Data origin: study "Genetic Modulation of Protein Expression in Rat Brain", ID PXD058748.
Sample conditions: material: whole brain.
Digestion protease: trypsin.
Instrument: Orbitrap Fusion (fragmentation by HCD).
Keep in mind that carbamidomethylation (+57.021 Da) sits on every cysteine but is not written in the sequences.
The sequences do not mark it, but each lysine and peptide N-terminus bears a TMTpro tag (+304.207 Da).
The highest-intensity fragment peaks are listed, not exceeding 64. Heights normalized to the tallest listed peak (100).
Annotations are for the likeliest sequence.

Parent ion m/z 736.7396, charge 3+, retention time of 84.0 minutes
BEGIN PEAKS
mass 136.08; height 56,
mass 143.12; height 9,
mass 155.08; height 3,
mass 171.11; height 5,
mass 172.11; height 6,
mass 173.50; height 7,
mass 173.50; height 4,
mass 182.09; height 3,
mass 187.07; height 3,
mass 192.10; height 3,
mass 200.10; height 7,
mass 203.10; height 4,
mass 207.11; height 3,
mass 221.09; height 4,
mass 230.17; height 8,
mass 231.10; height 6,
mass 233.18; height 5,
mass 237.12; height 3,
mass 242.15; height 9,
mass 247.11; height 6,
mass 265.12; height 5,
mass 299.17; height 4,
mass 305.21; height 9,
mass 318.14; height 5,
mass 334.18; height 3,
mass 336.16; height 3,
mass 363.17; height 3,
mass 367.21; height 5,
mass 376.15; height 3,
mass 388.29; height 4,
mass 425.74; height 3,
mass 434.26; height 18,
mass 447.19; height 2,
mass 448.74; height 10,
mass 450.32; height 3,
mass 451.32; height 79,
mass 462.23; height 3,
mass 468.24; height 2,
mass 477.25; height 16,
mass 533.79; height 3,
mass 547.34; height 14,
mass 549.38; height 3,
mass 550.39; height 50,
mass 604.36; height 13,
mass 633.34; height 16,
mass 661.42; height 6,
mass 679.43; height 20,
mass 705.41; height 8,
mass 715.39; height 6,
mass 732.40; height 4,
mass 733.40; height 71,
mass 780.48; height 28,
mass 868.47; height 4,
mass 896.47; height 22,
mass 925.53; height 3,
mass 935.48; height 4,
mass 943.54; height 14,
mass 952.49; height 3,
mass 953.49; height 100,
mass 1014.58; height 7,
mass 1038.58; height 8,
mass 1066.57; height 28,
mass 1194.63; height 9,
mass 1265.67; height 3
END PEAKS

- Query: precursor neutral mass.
  Mass (neutral) 2207.197 Da, computed as (m/z − 1.00728) × 3.

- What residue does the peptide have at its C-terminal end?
  Lysine, symbol K.

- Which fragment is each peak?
  136.08 = imm Y | 143.12 = int. LG-CO | 171.11 = int. LG | 172.11 = int. QA-CO | 187.07 = int. GE | 200.10 = int. QA | 203.10 = int. TE-CO | 221.09 = int. YG | 231.10 = int. TE | 237.12 = int. YT-CO | 242.15 = int. LQ | 247.11 = int. YT-H2O | 265.12 = int. YT | 299.17 = int. GLQ | 305.21 = whole tag | 318.14 = int. AYT-H2O | 334.18 = int. YGL | 336.16 = int. AYT | 363.17 = int. QAY | 434.26 = b1 | 451.32 = y1 | 462.23 = int. YGLQ | 547.34 = b2 | 550.39 = y2 | 604.36 = b3 | 661.42 = y3-H2O | 679.43 = y3 | 705.41 = a4 | 715.39 = b4-H2O | 733.40 = b4 | 780.48 = y4 | 868.47 = a5 | 896.47 = b5 | 925.53 = y5-H2O | 935.48 = b6-H2O | 943.54 = y5 | 953.49 = b6 | 1014.58 = y6 | 1038.58 = a7 | 1066.57 = b7 | 1194.63 = b8 | 1265.67 = b9

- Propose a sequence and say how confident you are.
  ELGEYGLQAYTEVK
Posterior probability: 0.99
Next best: none close

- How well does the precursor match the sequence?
  Calculated m/z: 736.7396; error: -0.1 ppm.

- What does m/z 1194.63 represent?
  The peak at m/z 1194.63 is assigned to b8, which represents the first 8 residues (ELGEYGLQ), charge 1+.

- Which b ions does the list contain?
  b1, b2, b3, b4, b5, b6, b7, b8 and b9.